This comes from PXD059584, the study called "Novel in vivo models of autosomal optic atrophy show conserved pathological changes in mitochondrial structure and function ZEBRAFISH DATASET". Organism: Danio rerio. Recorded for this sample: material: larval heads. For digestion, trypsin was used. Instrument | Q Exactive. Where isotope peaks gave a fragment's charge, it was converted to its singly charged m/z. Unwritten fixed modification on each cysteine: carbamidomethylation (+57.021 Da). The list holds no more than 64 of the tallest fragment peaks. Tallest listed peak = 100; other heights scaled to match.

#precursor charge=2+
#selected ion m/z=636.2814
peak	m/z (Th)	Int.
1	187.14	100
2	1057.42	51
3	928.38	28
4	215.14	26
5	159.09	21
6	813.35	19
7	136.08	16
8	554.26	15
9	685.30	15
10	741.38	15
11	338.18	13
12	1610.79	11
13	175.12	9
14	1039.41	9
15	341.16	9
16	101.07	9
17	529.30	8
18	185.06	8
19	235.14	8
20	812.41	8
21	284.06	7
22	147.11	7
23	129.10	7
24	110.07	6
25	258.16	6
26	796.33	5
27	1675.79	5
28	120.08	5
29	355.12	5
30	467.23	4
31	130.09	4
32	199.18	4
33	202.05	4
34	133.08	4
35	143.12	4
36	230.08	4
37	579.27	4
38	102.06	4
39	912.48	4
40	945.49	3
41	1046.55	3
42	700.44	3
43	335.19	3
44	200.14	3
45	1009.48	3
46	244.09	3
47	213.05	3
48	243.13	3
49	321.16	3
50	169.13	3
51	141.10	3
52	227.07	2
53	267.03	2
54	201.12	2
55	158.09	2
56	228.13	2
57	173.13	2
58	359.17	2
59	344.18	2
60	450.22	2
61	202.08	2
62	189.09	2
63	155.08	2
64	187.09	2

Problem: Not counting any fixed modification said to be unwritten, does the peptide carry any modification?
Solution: Modifications to report: none.

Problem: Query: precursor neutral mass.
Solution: Applying (m/z − 1.00728) × 2 yields 1270.548 Da.

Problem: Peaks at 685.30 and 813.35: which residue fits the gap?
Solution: The observed gap, 128.05, agrees with the residue mass of glutamine (Q), 128.06.

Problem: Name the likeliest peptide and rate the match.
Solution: TLEDQMSEYR
Probability correct: 0.99
Competing matches: none close

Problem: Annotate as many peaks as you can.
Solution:
y1 +R 175.12
y2 +Y 338.18
y3 +E 467.23
y4 +S 554.26
y5 +M 685.30
y6 +Q 813.35
y7 +D 928.38
y8 +E 1057.42
b2 +TL 215.14
b3 +E 344.18
y1-NH3 158.09
y2-NH3 321.16
y6-NH3 796.33
y8-H2O 1039.41
a2 187.14
internal LE 243.13
internal DQ 244.09
imm(Q) 101.07
imm(E) 102.06
imm(Y) 136.08

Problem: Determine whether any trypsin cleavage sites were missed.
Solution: No site was missed.